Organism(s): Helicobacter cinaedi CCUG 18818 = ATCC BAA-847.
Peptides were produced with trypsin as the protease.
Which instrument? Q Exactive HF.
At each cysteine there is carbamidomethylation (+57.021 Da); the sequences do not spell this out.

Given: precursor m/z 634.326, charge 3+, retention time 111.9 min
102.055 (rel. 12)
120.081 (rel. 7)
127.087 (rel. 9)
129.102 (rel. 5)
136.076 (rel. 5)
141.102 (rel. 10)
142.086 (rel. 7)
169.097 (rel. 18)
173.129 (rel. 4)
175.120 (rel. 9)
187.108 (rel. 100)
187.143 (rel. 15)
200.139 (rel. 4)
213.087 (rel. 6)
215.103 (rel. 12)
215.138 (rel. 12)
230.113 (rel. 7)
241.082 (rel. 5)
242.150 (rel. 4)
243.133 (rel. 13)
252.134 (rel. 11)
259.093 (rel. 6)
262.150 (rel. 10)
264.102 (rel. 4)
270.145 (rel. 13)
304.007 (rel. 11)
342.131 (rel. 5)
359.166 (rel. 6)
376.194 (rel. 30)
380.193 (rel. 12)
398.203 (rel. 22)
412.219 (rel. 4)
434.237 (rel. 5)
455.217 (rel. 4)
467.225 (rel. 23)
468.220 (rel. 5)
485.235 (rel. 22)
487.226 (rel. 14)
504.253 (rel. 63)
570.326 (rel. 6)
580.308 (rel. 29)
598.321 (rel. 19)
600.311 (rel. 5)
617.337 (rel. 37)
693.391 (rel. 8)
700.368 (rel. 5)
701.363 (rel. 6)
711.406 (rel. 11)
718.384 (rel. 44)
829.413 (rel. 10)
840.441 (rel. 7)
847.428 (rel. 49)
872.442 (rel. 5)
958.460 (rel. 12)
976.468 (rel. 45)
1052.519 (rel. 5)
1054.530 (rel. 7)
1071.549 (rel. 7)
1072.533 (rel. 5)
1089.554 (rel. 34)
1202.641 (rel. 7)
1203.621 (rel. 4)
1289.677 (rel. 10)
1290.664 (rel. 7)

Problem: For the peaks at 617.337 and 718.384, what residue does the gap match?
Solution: A difference of 101.047 is observed; it matches threonine (T), residue mass 101.048.

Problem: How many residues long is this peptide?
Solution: Peptide length = 17 residues.

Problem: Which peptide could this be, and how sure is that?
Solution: DVPATQSILEETLQNSR, confident, 99%

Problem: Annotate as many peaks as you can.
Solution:
  102.055 E immonium
  141.102 int(PA-CO)
  169.097 int(PA)
  175.120 y1
  187.108 a2
  187.143 int(TL-CO)
  215.103 b2
  215.138 int(TL)
  230.113 int(TQ)
  241.082 int(EE-H2O)
  242.150 int(LQ)
  243.133 int(LE)
  252.134 int(PAT-H2O)
  259.093 int(EE)
  262.150 y2
  270.145 int(PAT)
  359.166 y3-NH3
  376.194 y3
  398.203 int(PATQ)
  485.235 int(PATQS)
  487.226 y4-NH3
  504.253 y4
  598.321 int(PATQSI)
  600.311 y5-NH3
  617.337 y5
  700.368 y6-H2O
  701.363 y6-NH3
  718.384 y6
  829.413 y7-H2O
  847.428 y7
  958.460 y8-H2O
  976.468 y8
  1071.549 y9-H2O
  1072.533 y9-NH3
  1089.554 y9
  1202.641 y10
  1289.677 y11

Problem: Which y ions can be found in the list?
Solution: y1, y2, y3, y4, y5, y6, y7, y8, y9, y10 and y11.

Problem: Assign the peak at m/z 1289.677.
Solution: m/z: 1289.677 | Ion: y11 | Description: the last 11 residues (SILEETLQNSR), charge 1+

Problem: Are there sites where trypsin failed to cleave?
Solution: Zero missed sites.